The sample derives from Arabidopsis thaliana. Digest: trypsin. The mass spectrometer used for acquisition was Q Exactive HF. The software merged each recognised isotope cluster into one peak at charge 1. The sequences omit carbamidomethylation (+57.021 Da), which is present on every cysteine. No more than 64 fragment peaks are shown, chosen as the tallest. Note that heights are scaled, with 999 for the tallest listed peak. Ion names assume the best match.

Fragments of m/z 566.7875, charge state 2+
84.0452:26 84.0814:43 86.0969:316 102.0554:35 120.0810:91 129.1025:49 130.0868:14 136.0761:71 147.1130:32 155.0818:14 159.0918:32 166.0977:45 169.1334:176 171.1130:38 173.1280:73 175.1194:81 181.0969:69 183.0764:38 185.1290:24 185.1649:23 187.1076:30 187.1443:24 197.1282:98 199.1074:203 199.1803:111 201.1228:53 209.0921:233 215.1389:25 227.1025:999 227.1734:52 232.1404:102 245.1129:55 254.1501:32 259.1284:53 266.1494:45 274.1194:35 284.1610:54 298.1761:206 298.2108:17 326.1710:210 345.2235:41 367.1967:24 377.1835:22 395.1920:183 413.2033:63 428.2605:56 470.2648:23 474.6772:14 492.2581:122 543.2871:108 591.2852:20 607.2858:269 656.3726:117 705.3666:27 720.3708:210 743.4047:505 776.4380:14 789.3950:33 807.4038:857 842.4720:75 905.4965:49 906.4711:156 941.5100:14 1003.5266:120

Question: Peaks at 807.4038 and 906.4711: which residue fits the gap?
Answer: The gap is 99.0673, which matches valine (V), residue mass 99.0684.

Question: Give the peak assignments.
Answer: y1 +R = 175.1194, y2 +G = 232.1404, y3 +L = 345.2235, y4 +M[+15.9949] = 492.2581, y5 +D = 607.2858, y6 +L = 720.3708, y7 +S = 807.4038, y8 +V = 906.4711, y9 +P = 1003.5266, b2 +[+27.9949]-TP = 227.1025, b3 +V = 326.1710, b4 +S = 413.2033, y4-CH4SO = 428.2605, y5-CH4SO = 543.2871, y6-CH4SO = 656.3726, y7-CH4SO = 743.4047, y7-H2O = 789.3950, y8-CH4SO = 842.4720, b2-H2O = 209.0921, b4-H2O = 395.1920, a1 = 102.0554, a2 = 199.1074, a3 = 298.1761, internal-PV-CO = 169.1334, internal-LG = 171.1130, internal-SL-CO = 173.1280, internal-VS = 187.1076, internal-PV = 197.1282, internal-SL = 201.1228, internal-PVS-H2O = 266.1494, internal-PVS = 284.1610, imm L/I = 86.0969

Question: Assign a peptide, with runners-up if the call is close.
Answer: [+27.9949]-TPVSLDM[+15.9949]LGR (high, 85%)

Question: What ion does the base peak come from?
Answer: The signal at m/z 227.1025 corresponds to b2, namely the first 2 residues (TP), charge 1+.

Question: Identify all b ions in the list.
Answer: b2, b3 and b4.

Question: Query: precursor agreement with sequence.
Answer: That is an error of +0.9 ppm, since the calculated m/z is 566.7870.